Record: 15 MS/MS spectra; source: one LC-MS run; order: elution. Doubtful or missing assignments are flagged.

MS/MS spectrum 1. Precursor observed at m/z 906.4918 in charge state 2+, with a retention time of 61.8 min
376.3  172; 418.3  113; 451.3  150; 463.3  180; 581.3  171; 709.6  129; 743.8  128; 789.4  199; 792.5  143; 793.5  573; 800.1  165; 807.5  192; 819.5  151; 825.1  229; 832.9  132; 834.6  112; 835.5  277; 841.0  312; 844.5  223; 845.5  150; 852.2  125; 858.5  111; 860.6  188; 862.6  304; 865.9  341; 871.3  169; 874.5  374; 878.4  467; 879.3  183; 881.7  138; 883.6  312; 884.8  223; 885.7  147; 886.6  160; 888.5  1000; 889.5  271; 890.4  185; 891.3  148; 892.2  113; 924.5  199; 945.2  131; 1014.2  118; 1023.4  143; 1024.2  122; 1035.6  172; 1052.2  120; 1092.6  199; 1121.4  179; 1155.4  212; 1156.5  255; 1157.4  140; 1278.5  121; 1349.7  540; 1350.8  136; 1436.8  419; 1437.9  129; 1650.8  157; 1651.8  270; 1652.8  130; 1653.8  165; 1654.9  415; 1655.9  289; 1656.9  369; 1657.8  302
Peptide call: [TMTpro]-ASPTQVFFNGANVR (confidence 60%)
Peaks accounted for: {"376.3": "b1", "463.3": "b2", "789.4": "b5", "860.6": "a6", "888.5": "b6", "889.5": "b6 isotope", "924.5": "y8", "1023.4": "y9", "1035.6": "b7", "1349.7": "y12", "1350.8": "y12 isotope", "1436.8": "y13", "1437.9": "y13 isotope"}

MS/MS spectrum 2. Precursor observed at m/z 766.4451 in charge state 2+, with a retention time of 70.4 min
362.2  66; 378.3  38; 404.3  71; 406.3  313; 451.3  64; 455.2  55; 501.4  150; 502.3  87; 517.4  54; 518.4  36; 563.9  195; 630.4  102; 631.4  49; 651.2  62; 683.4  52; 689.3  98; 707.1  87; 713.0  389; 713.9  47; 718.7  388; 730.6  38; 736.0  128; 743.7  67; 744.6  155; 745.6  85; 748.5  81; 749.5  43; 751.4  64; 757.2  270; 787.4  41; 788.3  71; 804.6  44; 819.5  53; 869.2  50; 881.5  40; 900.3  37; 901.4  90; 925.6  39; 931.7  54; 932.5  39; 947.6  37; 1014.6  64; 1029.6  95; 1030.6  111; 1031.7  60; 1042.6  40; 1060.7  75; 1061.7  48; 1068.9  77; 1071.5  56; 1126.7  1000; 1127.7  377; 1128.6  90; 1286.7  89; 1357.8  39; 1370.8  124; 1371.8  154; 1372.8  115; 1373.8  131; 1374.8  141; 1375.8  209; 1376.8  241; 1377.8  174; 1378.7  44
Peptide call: [TMTpro]-TPPLFSLPEAR (confidence 99%)
Theoretical neutral mass: 1530.8731 Da
Peaks accounted for: {"378.3": "a1", "406.3": "b1", "455.2": "y4-NH3", "563.9": "y10^2+", "819.5": "y7", "947.6": "b6", "1029.6": "y9", "1042.6": "b7-H2O", "1060.7": "b7", "1061.7": "b7 isotope", "1126.7": "y10", "1127.7": "y10 isotope", "1286.7": "b9", "1357.8": "b10"}

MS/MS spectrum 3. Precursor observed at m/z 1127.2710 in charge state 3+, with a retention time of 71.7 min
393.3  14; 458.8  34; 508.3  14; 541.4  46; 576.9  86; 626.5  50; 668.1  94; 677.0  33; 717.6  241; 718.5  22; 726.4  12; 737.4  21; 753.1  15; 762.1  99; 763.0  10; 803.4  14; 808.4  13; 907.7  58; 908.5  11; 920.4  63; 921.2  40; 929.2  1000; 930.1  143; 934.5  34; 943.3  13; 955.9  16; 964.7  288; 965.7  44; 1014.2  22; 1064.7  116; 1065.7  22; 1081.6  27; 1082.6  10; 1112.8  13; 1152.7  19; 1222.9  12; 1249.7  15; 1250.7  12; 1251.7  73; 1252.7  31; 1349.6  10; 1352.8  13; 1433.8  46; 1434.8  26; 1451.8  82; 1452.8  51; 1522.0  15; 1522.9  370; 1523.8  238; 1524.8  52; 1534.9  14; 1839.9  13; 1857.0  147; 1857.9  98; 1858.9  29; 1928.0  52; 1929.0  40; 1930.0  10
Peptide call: [TMTpro]-SSGPTSLFAVTVAPPGARQGQQQ[Deamidated]AGGDGK[TMTpro] selected as M+1 (confidence 40%); [TMTpro]-SSGPTSLFAVTVAPPGARQGQQ[Deamidated]QAGGDGK[TMTpro] selected as M+1 (confidence 25%); [TMTpro]-SSGPTSLFAVTVAPPGARQ[Deamidated]GQQQAGGDGK[TMTpro] selected as M+1 (confidence 20%); [TMTpro]-SSGPTSLFAVTVAPPGARQGQ[Deamidated]QQAGGDGK[TMTpro] selected as M+1 (confidence 5%)
Peaks accounted for for the leading candidate: {"541.4": "b8^2+", "576.9": "b9^2+", "668.1": "b11-H2O^2+ or b18^3+", "737.4": "y5", "762.1": "b13^2+", "929.2": "y16^2+", "934.5": "b7", "964.7": "y17^2+", "1014.2": "y18^2+", "1064.7": "y19^2+", "1081.6": "b8", "1082.6": "b8 isotope", "1152.7": "b9", "1251.7": "b10", "1252.7": "b10 isotope", "1352.8": "b11", "1433.8": "b12-H2O", "1434.8": "b12-H2O isotope", "1451.8": "b12", "1452.8": "b12 isotope", "1522.9": "b13", "1523.8": "b13 isotope", "1857.0": "y16", "1857.9": "y16 isotope", "1928.0": "y17", "1929.0": "y17 isotope"}

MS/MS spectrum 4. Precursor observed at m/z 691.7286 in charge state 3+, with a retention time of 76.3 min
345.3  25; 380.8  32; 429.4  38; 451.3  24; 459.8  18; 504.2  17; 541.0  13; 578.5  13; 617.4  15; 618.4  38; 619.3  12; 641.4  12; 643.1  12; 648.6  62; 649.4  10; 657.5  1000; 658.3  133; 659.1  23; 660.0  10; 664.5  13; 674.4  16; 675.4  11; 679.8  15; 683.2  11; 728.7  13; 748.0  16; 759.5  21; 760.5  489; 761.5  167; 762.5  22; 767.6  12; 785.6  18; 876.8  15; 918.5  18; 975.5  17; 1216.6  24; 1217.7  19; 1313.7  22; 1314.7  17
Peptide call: [TMTpro]-LTVAAPPSGGPGFLSIER (confidence 90%)
Theoretical neutral mass: 2072.1591 Da
Peaks accounted for: {"345.3": "b4^2+", "380.8": "b5^2+", "429.4": "b6^2+", "618.4": "b3", "619.3": "b3 isotope", "648.6": "y13-H2O^2+", "657.5": "y13^2+", "760.5": "b5", "761.5": "b5 isotope", "975.5": "y9", "1216.6": "y12", "1217.7": "y12 isotope", "1313.7": "y13", "1314.7": "y13 isotope"}

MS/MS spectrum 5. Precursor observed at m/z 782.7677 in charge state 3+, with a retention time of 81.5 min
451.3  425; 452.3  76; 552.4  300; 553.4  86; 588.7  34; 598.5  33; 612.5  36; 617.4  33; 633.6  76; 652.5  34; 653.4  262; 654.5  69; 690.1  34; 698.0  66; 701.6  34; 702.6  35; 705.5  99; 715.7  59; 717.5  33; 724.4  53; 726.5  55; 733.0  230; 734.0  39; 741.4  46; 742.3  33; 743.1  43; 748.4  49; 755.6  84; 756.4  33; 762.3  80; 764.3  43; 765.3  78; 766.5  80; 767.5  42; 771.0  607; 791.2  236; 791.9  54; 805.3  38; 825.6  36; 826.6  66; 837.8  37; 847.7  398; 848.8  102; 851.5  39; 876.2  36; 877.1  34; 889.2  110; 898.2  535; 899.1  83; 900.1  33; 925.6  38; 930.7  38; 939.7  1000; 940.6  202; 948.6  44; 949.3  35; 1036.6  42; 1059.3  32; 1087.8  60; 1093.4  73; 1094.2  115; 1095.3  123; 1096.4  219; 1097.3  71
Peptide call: [TMTpro]-LGVMPAYSAAEDALTTK[TMTpro] (confidence 90%)
Theoretical neutral mass: 2345.2798 Da
Peaks accounted for: {"451.3": "y1", "452.3": "y1 isotope", "552.4": "y2", "553.4": "y2 isotope", "612.5": "y9^2+", "653.4": "y3", "654.5": "y3 isotope", "705.5": "b4", "755.6": "b12^2+", "766.5": "y4", "767.5": "y4 isotope", "791.2": "b13^2+", "847.7": "b14^2+", "889.2": "b15-H2O^2+", "898.2": "b15^2+", "939.7": "b16-H2O^2+", "1036.6": "b7"}

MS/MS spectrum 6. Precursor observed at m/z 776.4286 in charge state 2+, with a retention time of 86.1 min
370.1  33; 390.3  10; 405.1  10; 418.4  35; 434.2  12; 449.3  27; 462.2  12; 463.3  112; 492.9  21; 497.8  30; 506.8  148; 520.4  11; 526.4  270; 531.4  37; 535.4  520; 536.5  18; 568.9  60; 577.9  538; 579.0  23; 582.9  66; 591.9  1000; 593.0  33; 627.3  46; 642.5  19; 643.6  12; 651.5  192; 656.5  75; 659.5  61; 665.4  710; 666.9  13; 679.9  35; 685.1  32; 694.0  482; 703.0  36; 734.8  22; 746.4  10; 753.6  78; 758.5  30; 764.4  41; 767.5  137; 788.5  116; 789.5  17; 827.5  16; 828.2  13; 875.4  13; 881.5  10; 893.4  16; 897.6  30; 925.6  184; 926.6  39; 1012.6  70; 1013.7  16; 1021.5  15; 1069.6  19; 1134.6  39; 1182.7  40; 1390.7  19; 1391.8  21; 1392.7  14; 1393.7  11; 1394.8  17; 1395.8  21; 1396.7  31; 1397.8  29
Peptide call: [TMTpro]-LLQEHSGIFGF (confidence 99%)
Theoretical neutral mass: 1550.8418 Da
Peaks accounted for: {"370.1": "y3", "418.4": "b1", "463.3": "b5^2+", "506.8": "b6^2+", "526.4": "b7-H2O^2+", "531.4": "b2", "535.4": "b7^2+", "591.9": "b8^2+", "627.3": "y6", "642.5": "b3-NH3", "659.5": "b3", "665.4": "b9^2+", "694.0": "b10^2+", "764.4": "y7", "767.5": "p-H2O^2+", "788.5": "b4", "789.5": "b4 isotope", "897.6": "a5", "925.6": "b5", "926.6": "b5 isotope", "1012.6": "b6", "1013.7": "b6 isotope", "1134.6": "y10", "1182.7": "b8"}

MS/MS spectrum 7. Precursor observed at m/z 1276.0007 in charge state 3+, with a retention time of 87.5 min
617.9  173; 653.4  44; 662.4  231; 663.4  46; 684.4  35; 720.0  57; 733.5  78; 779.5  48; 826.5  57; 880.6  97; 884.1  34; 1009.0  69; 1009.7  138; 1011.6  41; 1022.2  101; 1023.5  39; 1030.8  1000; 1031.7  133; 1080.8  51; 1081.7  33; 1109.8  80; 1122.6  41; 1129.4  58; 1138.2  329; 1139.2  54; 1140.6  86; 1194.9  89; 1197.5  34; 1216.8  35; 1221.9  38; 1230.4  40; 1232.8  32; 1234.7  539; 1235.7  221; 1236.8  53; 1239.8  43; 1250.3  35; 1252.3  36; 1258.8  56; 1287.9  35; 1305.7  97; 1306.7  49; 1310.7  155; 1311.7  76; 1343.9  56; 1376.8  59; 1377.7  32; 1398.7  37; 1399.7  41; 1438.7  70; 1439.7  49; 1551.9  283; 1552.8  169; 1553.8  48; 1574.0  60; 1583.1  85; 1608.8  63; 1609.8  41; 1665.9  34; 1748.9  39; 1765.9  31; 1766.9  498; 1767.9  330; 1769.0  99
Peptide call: [TMTpro]-FGQAATMEGIGAIGGTPPAFN[Deamidated]RAAPGAEFAPNK[TMTpro] (confidence 55%); [TMTpro]-FGQAATMEGIGAIGGTPPAFNR[Deamidated]AAPGAEFAPNK[TMTpro] (confidence 30%)
The site of the modification is ambiguous.
Peaks accounted for for the leading candidate: {"617.9": "y9^2+", "653.4": "y10^2+", "662.4": "y3", "663.4": "y3 isotope", "733.5": "y4", "779.5": "b5", "880.6": "y5", "884.1": "b16^2+", "1009.7": "y6", "1011.6": "b7", "1030.8": "y17^2+", "1109.8": "y19^2+", "1122.6": "b8-H2O", "1138.2": "y20^2+", "1140.6": "b8", "1194.9": "y21^2+", "1197.5": "b9", "1234.7": "y9", "1235.7": "y9 isotope", "1258.8": "y23^2+", "1305.7": "y10", "1306.7": "y10 isotope", "1310.7": "b10", "1311.7": "b10 isotope", "1343.9": "y25^2+", "1376.8": "y11", "1377.7": "y11 isotope", "1438.7": "b12", "1439.7": "b12 isotope", "1551.9": "b13", "1552.8": "b13 isotope", "1583.1": "b30^2+", "1608.8": "b14", "1609.8": "b14 isotope", "1665.9": "b15", "1748.9": "b16-H2O", "1766.9": "b16", "1767.9": "b16 isotope"}

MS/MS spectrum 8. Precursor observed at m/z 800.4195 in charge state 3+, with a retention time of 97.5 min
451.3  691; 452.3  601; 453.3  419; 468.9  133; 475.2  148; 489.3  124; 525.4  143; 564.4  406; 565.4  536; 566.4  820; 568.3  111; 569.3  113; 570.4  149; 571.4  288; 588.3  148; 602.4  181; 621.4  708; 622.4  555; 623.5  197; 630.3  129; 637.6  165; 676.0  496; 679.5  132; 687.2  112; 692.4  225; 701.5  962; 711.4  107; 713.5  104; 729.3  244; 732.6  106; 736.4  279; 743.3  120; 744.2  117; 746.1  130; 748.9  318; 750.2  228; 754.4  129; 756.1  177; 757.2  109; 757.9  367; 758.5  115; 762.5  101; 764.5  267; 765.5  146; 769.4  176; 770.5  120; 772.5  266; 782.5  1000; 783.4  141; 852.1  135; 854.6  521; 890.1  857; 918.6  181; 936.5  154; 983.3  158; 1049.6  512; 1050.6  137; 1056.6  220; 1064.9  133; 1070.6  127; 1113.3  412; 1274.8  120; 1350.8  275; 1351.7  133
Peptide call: [TMTpro]-LGM[Oxidation]PGC[Carbamidomethyl]LPVYDALAGEFIR (confidence 85%)
Theoretical neutral mass: 2398.2350 Da
Peaks accounted for: {"564.4": "y4", "621.4": "y5", "676.0": "y12^2+", "692.4": "y6", "732.6": "y13^2+", "758.5": "b5-H2O", "762.5": "b11^2+", "854.6": "b13^2+", "918.6": "b15^2+", "936.5": "b6", "983.3": "b16^2+", "1049.6": "b7", "1050.6": "b7 isotope", "1056.6": "b17^2+", "1113.3": "b18^2+", "1350.8": "y12", "1351.7": "y12 isotope"}

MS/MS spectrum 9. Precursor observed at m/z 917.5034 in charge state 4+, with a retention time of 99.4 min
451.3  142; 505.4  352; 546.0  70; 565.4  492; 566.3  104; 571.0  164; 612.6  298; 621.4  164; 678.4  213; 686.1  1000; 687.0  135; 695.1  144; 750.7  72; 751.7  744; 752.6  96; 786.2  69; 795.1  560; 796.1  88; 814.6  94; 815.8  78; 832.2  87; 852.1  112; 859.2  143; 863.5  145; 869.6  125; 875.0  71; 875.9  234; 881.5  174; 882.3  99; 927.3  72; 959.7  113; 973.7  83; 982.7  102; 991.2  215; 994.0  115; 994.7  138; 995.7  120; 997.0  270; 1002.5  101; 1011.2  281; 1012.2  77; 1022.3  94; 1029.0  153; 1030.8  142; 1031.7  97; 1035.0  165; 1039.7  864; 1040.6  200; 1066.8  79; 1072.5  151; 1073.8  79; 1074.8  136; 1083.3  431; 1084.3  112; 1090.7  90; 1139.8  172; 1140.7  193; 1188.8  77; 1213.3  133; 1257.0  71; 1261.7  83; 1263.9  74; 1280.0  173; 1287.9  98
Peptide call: [TMTpro]-TVPPAVTGITFLSGGQSEEEASINLNAINK[TMTpro] selected as M+1 (confidence 90%)
Theoretical neutral mass: 3664.9809 Da
Peaks accounted for: {"451.3": "y1", "505.4": "b2", "546.0": "y7^2+", "565.4": "y2", "566.3": "y2 isotope", "678.4": "y3", "751.7": "b12^2+", "795.1": "b13^2+", "852.1": "b15^2+", "863.5": "y5", "869.6": "b6", "875.0": "y13^2+", "959.7": "b17^2+", "982.7": "y15^2+", "1011.2": "y16^2+", "1039.7": "y17^2+", "1083.3": "y18^2+", "1090.7": "y7", "1139.8": "y19^2+", "1140.7": "b9", "1188.8": "b21^2+", "1213.3": "y20^2+", "1263.9": "y21^2+"}

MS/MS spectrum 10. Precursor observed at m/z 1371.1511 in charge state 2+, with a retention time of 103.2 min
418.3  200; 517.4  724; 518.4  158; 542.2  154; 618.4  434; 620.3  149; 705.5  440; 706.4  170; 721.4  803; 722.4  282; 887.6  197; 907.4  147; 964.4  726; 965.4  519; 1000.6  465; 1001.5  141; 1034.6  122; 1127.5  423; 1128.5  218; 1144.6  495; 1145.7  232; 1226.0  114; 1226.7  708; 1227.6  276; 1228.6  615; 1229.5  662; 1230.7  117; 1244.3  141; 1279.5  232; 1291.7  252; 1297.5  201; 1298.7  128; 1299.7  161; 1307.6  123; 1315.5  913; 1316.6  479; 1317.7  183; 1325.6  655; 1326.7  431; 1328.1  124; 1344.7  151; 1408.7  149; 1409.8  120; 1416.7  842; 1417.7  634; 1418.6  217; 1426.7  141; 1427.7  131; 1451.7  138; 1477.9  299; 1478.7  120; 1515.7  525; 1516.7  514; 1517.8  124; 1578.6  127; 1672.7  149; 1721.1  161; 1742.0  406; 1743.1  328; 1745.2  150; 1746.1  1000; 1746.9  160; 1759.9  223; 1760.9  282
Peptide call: [TMTpro]-LVTSPC[Carbamidomethyl]C[Trioxidation]IVTSTYGWTANMER (confidence 85%)
Theoretical neutral mass: 2740.2831 Da
Peaks accounted for: {"418.3": "b1", "517.4": "b2", "518.4": "b2 isotope", "618.4": "b3", "620.3": "y5", "705.5": "b4", "706.4": "b4 isotope", "721.4": "y6", "722.4": "y6 isotope", "907.4": "y7", "964.4": "y8", "965.4": "y8 isotope", "1127.5": "y9", "1128.5": "y9 isotope", "1226.7": "b8", "1227.6": "b8 isotope", "1228.6": "y10", "1307.6": "b9-H2O", "1315.5": "y11", "1316.6": "y11 isotope", "1325.6": "b9", "1326.7": "b9 isotope", "1408.7": "b10-H2O", "1409.8": "b10-H2O isotope", "1416.7": "y12", "1417.7": "y12 isotope", "1426.7": "b10", "1427.7": "b10 isotope", "1515.7": "y13", "1516.7": "y13 isotope", "1759.9": "b13-H2O"}

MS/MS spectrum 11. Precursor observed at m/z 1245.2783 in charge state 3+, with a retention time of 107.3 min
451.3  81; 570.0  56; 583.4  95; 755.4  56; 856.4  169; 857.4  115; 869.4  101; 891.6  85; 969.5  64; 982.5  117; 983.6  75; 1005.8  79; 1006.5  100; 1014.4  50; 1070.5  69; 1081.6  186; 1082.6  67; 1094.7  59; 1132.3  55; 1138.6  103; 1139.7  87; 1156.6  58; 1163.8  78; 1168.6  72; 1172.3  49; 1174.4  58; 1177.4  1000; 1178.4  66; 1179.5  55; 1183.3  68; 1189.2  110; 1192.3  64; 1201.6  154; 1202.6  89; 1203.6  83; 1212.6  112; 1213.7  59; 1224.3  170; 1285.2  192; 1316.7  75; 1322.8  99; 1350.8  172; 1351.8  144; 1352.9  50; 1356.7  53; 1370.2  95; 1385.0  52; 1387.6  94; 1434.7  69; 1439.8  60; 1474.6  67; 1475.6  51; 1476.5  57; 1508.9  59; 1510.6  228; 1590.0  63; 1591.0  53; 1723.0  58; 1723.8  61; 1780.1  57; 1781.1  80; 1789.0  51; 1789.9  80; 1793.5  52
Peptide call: [TMTpro]-SSYLNIVGLVGSIDNDFC[Carbamidomethyl]GTDMTIGTDSALHR selected as M+1 (confidence 85%)
Theoretical neutral mass: 3731.8096 Da
Peaks accounted for: {"451.3": "a2", "583.4": "y5", "755.4": "b4", "856.4": "y8", "857.4": "y8 isotope", "869.4": "b5", "891.6": "y16^2+", "969.5": "y9", "982.5": "b6", "983.6": "b6 isotope", "1005.8": "y18^2+", "1070.5": "y10", "1081.6": "b7", "1082.6": "b7 isotope", "1138.6": "b8", "1139.7": "b8 isotope", "1163.8": "y21^2+", "1192.3": "y22^2+", "1201.6": "y11", "1202.6": "y11 isotope", "1316.7": "y12", "1322.8": "a10", "1350.8": "b10", "1351.8": "b10 isotope", "1474.6": "y14", "1475.6": "y14 isotope", "1590.0": "b13-H2O", "1723.0": "b14", "1723.8": "b14 isotope", "1780.1": "b31^2+"}

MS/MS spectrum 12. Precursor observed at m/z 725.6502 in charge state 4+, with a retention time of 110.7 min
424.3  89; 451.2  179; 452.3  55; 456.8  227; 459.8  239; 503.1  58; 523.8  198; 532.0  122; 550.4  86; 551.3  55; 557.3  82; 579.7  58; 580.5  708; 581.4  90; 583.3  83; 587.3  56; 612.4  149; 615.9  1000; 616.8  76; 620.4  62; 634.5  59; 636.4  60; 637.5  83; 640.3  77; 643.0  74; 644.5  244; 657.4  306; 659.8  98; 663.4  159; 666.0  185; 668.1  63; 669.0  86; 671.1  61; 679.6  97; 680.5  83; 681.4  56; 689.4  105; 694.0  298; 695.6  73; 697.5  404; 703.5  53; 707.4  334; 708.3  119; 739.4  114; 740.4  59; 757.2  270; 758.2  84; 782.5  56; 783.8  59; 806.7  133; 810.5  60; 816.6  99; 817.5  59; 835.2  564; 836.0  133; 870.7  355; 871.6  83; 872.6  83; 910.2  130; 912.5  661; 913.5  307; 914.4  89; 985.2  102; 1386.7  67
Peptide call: [TMTpro]-GGGEELAQLAGVPFLGSVPLDPALMR selected as M+1 (confidence 90%)
Theoretical neutral mass: 2897.5646 Da
Peaks accounted for: {"456.8": "y8^2+", "580.5": "b9^2+", "615.9": "b10^2+", "644.5": "b11^2+", "694.0": "b12^2+", "757.2": "y14^2+", "806.7": "y15^2+", "835.2": "y16^2+", "870.7": "y17^2+", "912.5": "y8", "913.5": "y8 isotope", "985.2": "b18-H2O^2+", "1386.7": "b12"}

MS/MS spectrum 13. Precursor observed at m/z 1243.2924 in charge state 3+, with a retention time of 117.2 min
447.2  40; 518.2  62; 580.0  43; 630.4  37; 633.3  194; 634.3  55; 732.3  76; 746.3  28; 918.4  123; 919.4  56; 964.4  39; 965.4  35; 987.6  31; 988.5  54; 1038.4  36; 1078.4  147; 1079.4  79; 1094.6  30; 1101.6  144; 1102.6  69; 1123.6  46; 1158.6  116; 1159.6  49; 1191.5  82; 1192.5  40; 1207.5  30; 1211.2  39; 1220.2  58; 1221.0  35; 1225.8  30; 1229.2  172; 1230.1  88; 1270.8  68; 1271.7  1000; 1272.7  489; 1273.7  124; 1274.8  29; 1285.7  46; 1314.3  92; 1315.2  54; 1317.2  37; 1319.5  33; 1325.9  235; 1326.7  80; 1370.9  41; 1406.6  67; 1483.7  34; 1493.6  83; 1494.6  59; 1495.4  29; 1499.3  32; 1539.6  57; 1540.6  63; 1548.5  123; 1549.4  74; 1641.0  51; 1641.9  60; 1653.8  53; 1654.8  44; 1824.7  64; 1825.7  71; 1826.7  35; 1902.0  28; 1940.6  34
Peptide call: [TMTpro]-ILVQDDLGLPN[Deamidated]GLTFDAFSSQLC[Carbamidomethyl]WVDAGTNR (confidence 90%)
Theoretical neutral mass: 3726.8524 Da
Peaks accounted for: {"447.2": "y4", "518.2": "y5", "630.4": "b3", "633.3": "y6", "634.3": "y6 isotope", "732.3": "y7", "918.4": "y8", "919.4": "y8 isotope", "987.6": "y17^2+", "988.5": "b6", "1078.4": "y9", "1079.4": "y9 isotope", "1094.6": "y19^2+", "1101.6": "b7", "1102.6": "b7 isotope", "1158.6": "b8", "1159.6": "b8 isotope", "1191.5": "y10", "1192.5": "y10 isotope", "1229.2": "y22^2+", "1271.7": "b9", "1272.7": "b9 isotope", "1285.7": "y23^2+", "1314.3": "y24^2+", "1319.5": "y11", "1325.9": "b22^2+", "1406.6": "y12", "1483.7": "b11", "1493.6": "y13", "1494.6": "y13 isotope", "1548.5": "b25^2+", "1653.8": "b13", "1654.8": "b13 isotope", "1902.0": "b15"}

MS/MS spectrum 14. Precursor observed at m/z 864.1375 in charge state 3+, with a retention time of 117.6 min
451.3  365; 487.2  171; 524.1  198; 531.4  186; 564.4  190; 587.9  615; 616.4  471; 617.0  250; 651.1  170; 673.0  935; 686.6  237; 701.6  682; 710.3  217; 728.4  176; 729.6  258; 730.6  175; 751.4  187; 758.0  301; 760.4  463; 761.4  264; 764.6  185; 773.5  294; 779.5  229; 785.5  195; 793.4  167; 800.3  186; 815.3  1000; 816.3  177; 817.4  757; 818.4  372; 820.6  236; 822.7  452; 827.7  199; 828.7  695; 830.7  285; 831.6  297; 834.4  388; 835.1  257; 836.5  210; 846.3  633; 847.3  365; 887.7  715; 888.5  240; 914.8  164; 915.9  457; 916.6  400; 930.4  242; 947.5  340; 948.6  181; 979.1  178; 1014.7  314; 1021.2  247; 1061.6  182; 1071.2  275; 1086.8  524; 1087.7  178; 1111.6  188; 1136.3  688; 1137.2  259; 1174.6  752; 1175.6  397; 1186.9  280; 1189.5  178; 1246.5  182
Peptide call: [TMTpro]-TITDVINIGIGGSDLGPLMVTEA (confidence 90%)
Theoretical neutral mass: 2589.3896 Da
Peaks accounted for: {"701.6": "b11^2+", "760.4": "y7", "761.4": "y7 isotope", "764.6": "b13-H2O^2+", "773.5": "b13^2+", "817.4": "y8", "818.4": "y8 isotope", "834.4": "b5", "887.7": "b15^2+", "915.9": "b16^2+", "930.4": "y9", "947.5": "b6", "948.6": "b6 isotope", "1021.2": "b18^2+", "1061.6": "b7", "1086.8": "b19^2+", "1136.3": "b20^2+", "1174.6": "b8", "1175.6": "b8 isotope", "1186.9": "b21^2+", "1189.5": "y12", "1246.5": "y13"}

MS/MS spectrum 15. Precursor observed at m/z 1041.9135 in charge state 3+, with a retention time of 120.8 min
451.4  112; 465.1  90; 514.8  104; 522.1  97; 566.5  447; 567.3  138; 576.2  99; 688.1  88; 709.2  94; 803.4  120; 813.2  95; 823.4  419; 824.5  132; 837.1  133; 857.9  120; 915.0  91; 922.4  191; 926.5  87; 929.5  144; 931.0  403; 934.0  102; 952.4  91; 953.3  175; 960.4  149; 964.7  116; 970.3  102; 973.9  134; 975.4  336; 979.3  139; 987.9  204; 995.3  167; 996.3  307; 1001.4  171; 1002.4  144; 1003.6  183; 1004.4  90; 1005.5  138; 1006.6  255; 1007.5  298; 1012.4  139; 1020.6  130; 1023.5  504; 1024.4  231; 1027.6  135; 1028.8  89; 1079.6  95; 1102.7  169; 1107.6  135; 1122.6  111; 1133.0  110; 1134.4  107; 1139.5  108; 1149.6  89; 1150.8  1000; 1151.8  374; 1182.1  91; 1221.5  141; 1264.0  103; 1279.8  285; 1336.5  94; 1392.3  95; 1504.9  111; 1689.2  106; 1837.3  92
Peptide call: [TMTpro]-GVPQIEVTFDIDANGILNVSAVDK[TMTpro] selected as M+1 (confidence 80%)
Peaks accounted for: {"451.4": "y1", "566.5": "y2", "567.3": "y2 isotope", "823.4": "y5", "824.5": "y5 isotope", "922.4": "y6", "931.0": "b15^2+", "987.9": "b16^2+", "1027.6": "b7", "1028.8": "b7 isotope", "1149.6": "y8", "1150.8": "b19^2+", "1336.5": "b23^2+", "1504.9": "y12"}

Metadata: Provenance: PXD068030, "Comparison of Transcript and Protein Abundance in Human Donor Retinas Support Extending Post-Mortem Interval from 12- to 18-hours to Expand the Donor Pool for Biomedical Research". Biological source: Homo sapiens. The sample: material: retina (macular punch inferior to fovea); mixed in multiplex: post-mortem interval 12 h and 18 h, 7 donors; fraction: high pH fraction 30% acetonitrile. Protease: trypsin. Acquisition: CID on Orbitrap Eclipse. Expect fragment mass errors of up to 0.5 m/z.